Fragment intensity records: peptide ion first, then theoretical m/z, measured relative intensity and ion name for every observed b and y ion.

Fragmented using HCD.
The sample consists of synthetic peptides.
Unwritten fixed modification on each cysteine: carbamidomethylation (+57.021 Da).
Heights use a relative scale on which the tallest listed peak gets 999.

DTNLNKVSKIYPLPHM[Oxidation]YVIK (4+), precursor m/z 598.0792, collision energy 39
peak 147.113 / 999 = y1
peak 217.082 / 513 = b2
peak 260.197 / 416 = y2
peak 331.125 / 260 = b3
peak 359.265 / 86 = y3
peak 403.715 / 116 = y6²⁺
peak 444.209 / 142 = b4
peak 452.241 / 549 = y7²⁺
peak 522.329 / 195 = y4
peak 557.317 / 282 = b10²⁺
peak 574.318 / 88 = b15³⁺
peak 638.842 / 148 = y10²⁺
peak 638.848 / 148 = b11²⁺
peak 669.364 / 230 = y5
peak 686.347 / 47 = b6
peak 695.384 / 55 = y11²⁺
peak 785.415 / 124 = b7
peak 806.423 / 180 = y6
peak 872.447 / 113 = b8
peak 903.476 / 732 = y7
peak 1016.560 / 78 = y8
peak 1113.613 / 243 = y9
peak 1113.626 / 243 = b10

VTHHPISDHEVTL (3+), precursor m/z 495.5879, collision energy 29
peak 132.102 / 344 = y1
peak 201.123 / 167 = b2
peak 233.150 / 515 = y2
peak 238.124 / 12 = b4²⁺
peak 286.651 / 13 = b5²⁺
peak 332.218 / 15 = y3
peak 338.182 / 149 = b3
peak 343.193 / 36 = b6²⁺
peak 386.709 / 12 = b7²⁺
peak 444.222 / 42 = b8²⁺
peak 475.241 / 200 = b4
peak 505.761 / 30 = y9²⁺
peak 512.752 / 347 = b9²⁺
peak 572.294 / 29 = b5
peak 574.291 / 30 = y10²⁺
peak 577.273 / 999 = b10²⁺
peak 598.320 / 11 = y5
peak 626.807 / 229 = b11²⁺
peak 642.820 / 65 = y11²⁺
peak 677.331 / 63 = b12²⁺
peak 685.378 / 57 = b6
peak 693.344 / 74 = y12²⁺
peak 772.410 / 33 = b7
peak 800.378 / 35 = y7
peak 887.437 / 61 = b8
peak 1010.515 / 74 = y9
peak 1024.496 / 13 = b9
peak 1147.574 / 18 = y10
peak 1153.538 / 9 = b10

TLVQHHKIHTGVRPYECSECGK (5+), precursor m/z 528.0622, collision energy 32
peak 147.113 / 274 = y1
peak 204.134 / 295 = y2
peak 215.139 / 614 = b2
peak 364.165 / 363 = y3
peak 493.208 / 154 = y4
peak 560.580 / 371 = y14³⁺
peak 580.240 / 318 = y5
peak 598.275 / 192 = y15³⁺
peak 633.011 / 165 = b16³⁺
peak 640.973 / 257 = y16³⁺
peak 686.660 / 999 = y17³⁺
peak 721.314 / 516 = y12²⁺
peak 732.346 / 969 = y18³⁺
peak 740.270 / 182 = y6
peak 771.837 / 652 = y13²⁺
peak 840.367 / 345 = y14²⁺
peak 896.909 / 260 = y15²⁺
peak 960.956 / 150 = y16²⁺